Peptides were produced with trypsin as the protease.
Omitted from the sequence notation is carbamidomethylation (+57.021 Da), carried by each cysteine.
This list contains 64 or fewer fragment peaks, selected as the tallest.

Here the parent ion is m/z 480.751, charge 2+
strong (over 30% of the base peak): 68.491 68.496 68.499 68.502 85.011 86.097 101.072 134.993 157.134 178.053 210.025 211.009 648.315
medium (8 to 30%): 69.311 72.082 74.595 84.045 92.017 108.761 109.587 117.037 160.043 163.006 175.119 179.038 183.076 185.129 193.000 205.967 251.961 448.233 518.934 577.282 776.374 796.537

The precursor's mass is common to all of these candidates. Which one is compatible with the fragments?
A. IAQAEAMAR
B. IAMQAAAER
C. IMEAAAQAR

Answer: A
Compare the matched b and y ions: 6 for A, 3 for B and 1 for C.

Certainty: 99%
Fragment annotation: 175.12 (y1); 448.23 (y4); 577.28 (y5); 648.32 (y6); 776.37 (y7); 185.13 (b2); 157.13 (a2); 84.05 (imm E-H2O); 86.10 (imm L/I); 101.07 (imm Q)